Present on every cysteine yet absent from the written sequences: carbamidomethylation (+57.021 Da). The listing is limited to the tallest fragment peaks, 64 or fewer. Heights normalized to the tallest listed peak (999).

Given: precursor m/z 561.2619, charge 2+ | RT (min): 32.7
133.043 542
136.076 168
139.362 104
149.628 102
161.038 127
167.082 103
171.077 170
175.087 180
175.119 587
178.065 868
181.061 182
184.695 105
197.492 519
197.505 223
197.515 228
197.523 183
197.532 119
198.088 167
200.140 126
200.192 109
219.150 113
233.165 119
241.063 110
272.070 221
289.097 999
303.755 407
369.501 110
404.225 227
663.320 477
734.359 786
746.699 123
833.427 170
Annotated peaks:
ion	m/z
a1	133.04
y1	175.12
b2-NH3	272.07
b2	289.10
y4	404.23
y6	663.32
y7	734.36
y8	833.43
Rank 1: CQVAGW(ox)GATR (moderate)

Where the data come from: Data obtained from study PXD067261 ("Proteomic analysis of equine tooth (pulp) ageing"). organism=Equus caballus. Sample conditions: material: dental pulp of cheek tooth; extract: guanidine hydrochloride extract. Digestion enzyme: trypsin. Measurements were performed with Q Exactive HF as the instrument.